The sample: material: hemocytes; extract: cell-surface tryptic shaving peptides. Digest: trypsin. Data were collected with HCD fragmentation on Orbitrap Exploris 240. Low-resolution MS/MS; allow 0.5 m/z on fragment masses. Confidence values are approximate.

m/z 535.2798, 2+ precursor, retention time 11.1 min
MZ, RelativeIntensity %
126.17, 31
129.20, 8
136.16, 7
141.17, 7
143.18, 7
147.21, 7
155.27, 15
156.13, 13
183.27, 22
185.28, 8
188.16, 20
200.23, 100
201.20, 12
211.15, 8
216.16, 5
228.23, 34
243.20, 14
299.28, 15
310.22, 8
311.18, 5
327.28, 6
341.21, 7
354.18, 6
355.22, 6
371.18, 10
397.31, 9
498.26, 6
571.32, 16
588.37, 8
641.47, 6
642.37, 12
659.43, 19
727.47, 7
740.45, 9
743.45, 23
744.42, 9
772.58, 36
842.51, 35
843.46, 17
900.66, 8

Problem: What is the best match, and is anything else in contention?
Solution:
1. NIVTGSTSYK, 99%

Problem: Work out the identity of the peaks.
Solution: y1 (147.21) | y3 (397.31) | y4 (498.26) | y6 (642.37) | y7 (743.45) | y8 (842.51) | b2 (228.23) | b3 (327.28) | y1-H2O (129.20) | b2-NH3 (211.15) | a2 (200.23) | a3 (299.28) | y2 or b3-NH3 (310.22) | immonium Y (136.16) | y7 isotope (744.42) | y8 isotope (843.46)

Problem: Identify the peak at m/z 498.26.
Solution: That peak, m/z 498.26, is y4: the last 4 residues (TSYK), charge 1+.

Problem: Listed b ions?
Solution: b2 and b3.

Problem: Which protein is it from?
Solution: Apolipophorins (LOC408961, A0A7M7SQ18), residues 1974 to 1983.

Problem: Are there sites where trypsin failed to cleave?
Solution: It has none.